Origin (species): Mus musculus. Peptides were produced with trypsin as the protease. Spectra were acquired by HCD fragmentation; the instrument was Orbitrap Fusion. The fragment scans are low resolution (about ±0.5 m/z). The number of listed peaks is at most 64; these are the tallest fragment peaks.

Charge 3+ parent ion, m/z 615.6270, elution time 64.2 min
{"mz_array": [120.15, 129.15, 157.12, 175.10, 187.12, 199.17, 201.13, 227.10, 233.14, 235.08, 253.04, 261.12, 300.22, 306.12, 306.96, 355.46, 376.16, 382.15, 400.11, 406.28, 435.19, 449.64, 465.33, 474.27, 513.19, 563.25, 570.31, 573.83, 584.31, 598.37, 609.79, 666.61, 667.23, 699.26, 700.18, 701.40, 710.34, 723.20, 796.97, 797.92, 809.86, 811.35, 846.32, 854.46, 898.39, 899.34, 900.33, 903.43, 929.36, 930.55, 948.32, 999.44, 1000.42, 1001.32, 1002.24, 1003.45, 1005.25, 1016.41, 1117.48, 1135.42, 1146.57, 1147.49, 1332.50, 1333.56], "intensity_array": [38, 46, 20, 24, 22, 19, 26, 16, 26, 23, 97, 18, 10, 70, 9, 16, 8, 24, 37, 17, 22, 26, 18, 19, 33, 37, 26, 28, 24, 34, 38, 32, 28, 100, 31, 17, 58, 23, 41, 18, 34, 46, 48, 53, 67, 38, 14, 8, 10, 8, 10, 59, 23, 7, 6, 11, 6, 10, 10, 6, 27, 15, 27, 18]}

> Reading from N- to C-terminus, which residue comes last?
Residue: arginine (R).

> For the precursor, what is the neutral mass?
1843.859 Da [(m/z − 1.00728) × 3].

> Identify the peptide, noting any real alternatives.
HDFIGEFTSTFKEMR
Estimated confidence: firm

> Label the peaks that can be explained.
699.26: b6
253.04: b2
306.12: y2
898.39: y7
999.44: y8
710.34: y5
854.46: y14++
846.32: b7
811.35: y6
796.97: y13++
899.34: y7 13C
609.79: precursor-H2O+++
120.15: immonium F
563.25: y4
400.11: b3
513.19: b4
666.61: y11++
700.18: b6 13C
573.83: y9++
1332.50: y11
1146.57: y9
449.64: y7++
570.31: b5
175.10: y1
382.15: b3-H2O
1000.42: y8 13C
235.08: b2-H2O
723.20: y12++
435.19: y3
157.12: y1-H2O
474.27: b8++
1333.56: y11 13C
465.33: b8-H2O++
406.28: y6++
1147.49: y9 13C
929.36: b8-H2O
1016.41: b9-H2O
300.22: y7+++
1117.48: b10-H2O
1135.42: b10

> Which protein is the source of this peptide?
Copine-4 (Cpne4, Q8BLR2), residues 239 to 253.

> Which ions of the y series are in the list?
y1, y2, y3, y4, y5, y6, y7, y8, y9, y11, y12, y13 and y14.

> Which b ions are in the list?
b2, b3, b4, b5, b6, b7, b8 and b10.